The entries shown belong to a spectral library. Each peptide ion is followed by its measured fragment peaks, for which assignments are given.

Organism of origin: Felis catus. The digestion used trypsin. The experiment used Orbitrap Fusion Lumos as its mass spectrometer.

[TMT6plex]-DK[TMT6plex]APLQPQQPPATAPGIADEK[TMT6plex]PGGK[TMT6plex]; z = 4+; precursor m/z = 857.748
<pre>
148.223|0.124
148.231|0.156
148.250|0.131
148.259|0.100
226.118|0.233 [internal-QP]
230.170|0.297 [whole tag]
354.176|0.205 [internal-QPQ]
438.234|0.138 [internal-PPATA]
478.320|0.100
492.318|0.206 [b5++]
500.832|0.108
537.339|0.161 [y6++]
542.349|0.210
556.347|0.843 [b6++]
587.370|0.366 [y4]
654.906|0.098
655.379|0.323 [y16+++]
668.902|0.387 [b8++]
677.413|0.218
702.454|0.097 [b2]
719.434|0.106
732.932|0.187 [b9++]
733.434|0.330 [b9++ isotope]
763.950|0.595 [y11++]
773.490|0.187 [b3]
799.470|0.186 [y12++]
825.955|0.107
849.990|0.099 [y13++]
886.012|0.145
934.037|0.198 [y15++]
934.537|0.286 [y15++ isotope]
982.562|0.601 [y16++]
983.064|1.000 [y16++ isotope]
1038.583|0.140
1073.671|0.106 [y6]
1083.691|0.111 [a6]
1111.685|0.526 [b6]
1207.620|0.155
1464.854|0.110 [b9]
1526.884|0.146 [y11]
</pre>
How sure: high, 99%

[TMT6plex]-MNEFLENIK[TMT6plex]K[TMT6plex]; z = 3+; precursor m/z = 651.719
<pre>
110.071|0.150
120.080|0.266 [imm(F)]
136.075|0.203
175.118|0.129
188.158|0.101
230.169|0.797 [whole tag]
376.274|0.607 [y1]
380.240|0.143
380.741|0.158
430.277|0.224
433.295|0.115
465.312|0.132
479.308|0.330
479.810|0.479
480.831|0.117 [y4++]
489.359|0.128
535.851|0.116
536.352|0.583 [y5-H2O++]
562.352|0.117
564.312|0.107
580.852|0.116
585.886|0.243
604.292|0.199 [b3]
646.043|0.163 [p-NH3+++]
675.429|0.204 [y7++]
728.409|0.082
738.510|0.084
751.358|0.116 [b4]
796.971|0.129 [y9++]
862.497|0.156
864.441|0.117 [b5]
889.498|0.112
890.000|0.173
898.009|0.681
898.509|1.000
902.490|0.112
958.626|0.081
993.491|0.162 [b6]
1107.526|0.132 [b7]
1677.362|0.082
</pre>
How sure: high, 98%